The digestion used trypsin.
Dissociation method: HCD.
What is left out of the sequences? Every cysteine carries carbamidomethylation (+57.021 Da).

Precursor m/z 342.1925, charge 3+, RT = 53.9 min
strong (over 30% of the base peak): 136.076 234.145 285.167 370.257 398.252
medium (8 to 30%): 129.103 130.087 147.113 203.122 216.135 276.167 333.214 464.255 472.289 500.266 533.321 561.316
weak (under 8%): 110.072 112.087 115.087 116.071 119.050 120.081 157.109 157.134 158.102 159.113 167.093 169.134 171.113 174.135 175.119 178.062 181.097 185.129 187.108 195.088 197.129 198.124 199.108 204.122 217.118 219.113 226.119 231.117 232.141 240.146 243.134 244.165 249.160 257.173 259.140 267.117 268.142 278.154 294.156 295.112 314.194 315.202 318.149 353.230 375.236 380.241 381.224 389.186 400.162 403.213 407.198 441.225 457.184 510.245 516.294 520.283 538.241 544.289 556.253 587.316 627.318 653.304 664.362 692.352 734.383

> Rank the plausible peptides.
RQLYMVSK (99%)

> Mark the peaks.
147.113 y1; 234.145 y2; 333.214 y3; 464.255 y4; 627.318 y5; 285.167 b2; 398.252 b3; 561.316 b4; 692.352 b5; 129.103 y1-H2O; 130.087 y1-NH3; 216.135 y2-H2O; 217.118 y2-NH3; 315.202 y3-H2O; 268.142 b2-NH3; 380.241 b3-H2O; 381.224 b3-NH3; 544.289 b4-NH3; 257.173 a2; 370.257 a3; 533.321 a4; 664.362 a5; 159.113 int(VS-CO); 187.108 int(VS); 203.122 int(MV-CO); 231.117 int(MV); 267.117 int(YM-CO); 295.112 int(YM); 318.149 int(MVS); 112.087 imm. R-NH3; 136.076 imm. Y

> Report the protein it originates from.
RNA cytosine C(5)-methyltransferase NSUN2 (NSUN2, Q08J23), residues 558 to 565.

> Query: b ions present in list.
b2, b3, b4 and b5.

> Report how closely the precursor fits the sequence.
Calc. m/z 342.1918, error +2.1 ppm.